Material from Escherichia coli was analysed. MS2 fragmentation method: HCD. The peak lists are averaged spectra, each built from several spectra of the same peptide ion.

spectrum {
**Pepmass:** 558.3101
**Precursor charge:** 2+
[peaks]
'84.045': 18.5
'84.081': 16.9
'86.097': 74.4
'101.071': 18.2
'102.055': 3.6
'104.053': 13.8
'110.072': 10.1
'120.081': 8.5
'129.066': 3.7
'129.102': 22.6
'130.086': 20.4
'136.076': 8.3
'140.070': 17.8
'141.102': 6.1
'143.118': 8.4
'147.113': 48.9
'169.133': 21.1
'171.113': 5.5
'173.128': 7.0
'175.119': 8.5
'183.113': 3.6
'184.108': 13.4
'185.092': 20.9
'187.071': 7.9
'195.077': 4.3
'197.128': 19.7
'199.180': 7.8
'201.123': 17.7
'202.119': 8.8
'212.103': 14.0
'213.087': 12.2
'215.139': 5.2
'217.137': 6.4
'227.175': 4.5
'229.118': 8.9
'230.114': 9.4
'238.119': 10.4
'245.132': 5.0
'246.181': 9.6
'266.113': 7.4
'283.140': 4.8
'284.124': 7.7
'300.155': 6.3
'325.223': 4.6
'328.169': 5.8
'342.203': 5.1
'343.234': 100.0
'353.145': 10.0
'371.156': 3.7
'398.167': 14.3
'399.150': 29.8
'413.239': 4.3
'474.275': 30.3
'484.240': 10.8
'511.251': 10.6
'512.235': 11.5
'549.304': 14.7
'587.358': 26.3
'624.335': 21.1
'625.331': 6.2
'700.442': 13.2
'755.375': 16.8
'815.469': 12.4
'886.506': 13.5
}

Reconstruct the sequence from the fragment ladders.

The precursor appears at m/z 558.3101 with charge 2+; its neutral mass is 1114.606 Da.

For the y series, read from the C-terminus and start from water plus a proton (19.018):
y1 147.113: +128.095 = K
y2 246.181: +99.068 = V
y3 343.234: +97.053 = P
y4 474.275: +131.041 = M
y5 587.358: +113.083 = L/I
y6 700.442: +113.084 = L/I
y7 815.469: +115.027 = D
y8 886.506: +71.037 = A
Beyond the last y ion, up to the whole peptide (MH+): 229.11 = a gap that may be Q + T (this step gives no order)

Reading, N- to C-terminus: <229.11>ADLLMPVK (unresolved stretches are given as masses). L = Leu or Ile.

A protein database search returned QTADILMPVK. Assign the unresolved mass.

229.11: QT, 229.106 by calculation
The peptide's calculated mass is 1114.606 Da.

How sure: firm, 99%
Peak annotations:
- imm. Q-NH3, 84.05
- imm. K-NH3, 84.08
- imm. L/I, 86.10
- a1, 101.07
- imm. M, 104.05
- y1-H2O, 129.10
- y1-NH3, 130.09
- y1, 147.11
- internal PV-CO, 169.13
- internal AD, 187.07
- internal PV, 197.13
- internal IL-CO, 199.18
- internal DI-CO, 201.12
- a2, 202.12
- b2-H2O, 212.10
- b2-NH3, 213.09
- internal LM-CO, 217.14
- internal IL, 227.18
- internal DI, 229.12
- b2, 230.11
- internal LM, 245.13
- y2, 246.18
- b3-H2O, 283.14
- b3-NH3, 284.12
- internal ADI, 300.16
- y3-H2O, 325.22
- internal MPV, 328.17
- internal DIL, 342.20
- y3, 343.23
- b4-H2O, 398.17
- b4-NH3, 399.15
- internal ADIL, 413.24
- y4, 474.28
- b5-H2O, 511.25
- b5-NH3, 512.24
- parent-H2O 2+, 549.30
- y5, 587.36
- b6-H2O, 624.34
- b6-H2O M+1, 625.33
- y6, 700.44
- b7-H2O, 755.38
- y7, 815.47
- y8, 886.51